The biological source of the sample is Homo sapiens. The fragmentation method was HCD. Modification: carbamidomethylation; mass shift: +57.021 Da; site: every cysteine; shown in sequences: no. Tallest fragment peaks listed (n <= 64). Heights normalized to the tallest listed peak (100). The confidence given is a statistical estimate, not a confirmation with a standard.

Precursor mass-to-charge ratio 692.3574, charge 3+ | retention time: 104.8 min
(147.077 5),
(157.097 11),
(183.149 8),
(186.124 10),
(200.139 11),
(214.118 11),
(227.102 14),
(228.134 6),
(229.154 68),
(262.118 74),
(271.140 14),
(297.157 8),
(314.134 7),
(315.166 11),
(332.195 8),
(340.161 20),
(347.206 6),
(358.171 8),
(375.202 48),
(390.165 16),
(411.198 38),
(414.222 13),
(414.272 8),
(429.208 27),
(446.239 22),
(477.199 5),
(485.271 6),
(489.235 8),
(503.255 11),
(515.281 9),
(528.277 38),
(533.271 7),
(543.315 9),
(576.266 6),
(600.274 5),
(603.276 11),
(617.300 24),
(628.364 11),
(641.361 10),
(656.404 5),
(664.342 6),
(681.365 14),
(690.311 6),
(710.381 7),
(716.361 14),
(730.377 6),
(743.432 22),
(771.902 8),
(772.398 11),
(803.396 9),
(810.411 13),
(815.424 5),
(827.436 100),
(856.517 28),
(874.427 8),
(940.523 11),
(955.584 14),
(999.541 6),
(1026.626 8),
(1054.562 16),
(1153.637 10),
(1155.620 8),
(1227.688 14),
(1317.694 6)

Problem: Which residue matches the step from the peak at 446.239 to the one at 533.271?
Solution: Delta = 87.032; match: serine (S) (residue mass 87.032).

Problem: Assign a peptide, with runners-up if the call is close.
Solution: [+43.0058]-AFLASPEYVNLPINGNGKQ
Assignment confidence: very strong, 99%

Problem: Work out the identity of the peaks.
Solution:
mz,ion
827.436,y8
262.118,b2
375.202,b3
429.208,y4-NH3
617.300,y6
446.239,b4
1054.562,y10
390.165,int. PEY
227.102,int. PE
716.361,int. PEYVNL
810.411,y8-NH3
414.222,y8++
214.118,int. VN
940.523,y9
315.166,y3-NH3
772.398,y14++ 13C
603.276,int. PEYVN
503.255,y5
200.139,int. NL-CO
186.124,int. GK
1153.637,y11
332.195,y3
771.902,y14++
489.235,int. PEYV
533.271,b5
314.134,int. SPE
730.377,y7
347.206,a3
228.134,int. NL
815.424,y15++
600.274,y6-NH3
147.077,y1
477.199,int. SPEY

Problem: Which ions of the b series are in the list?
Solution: b2, b3, b4 and b5.

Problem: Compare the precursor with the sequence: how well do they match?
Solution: Expected m/z 692.3567; deviation +1.0 ppm.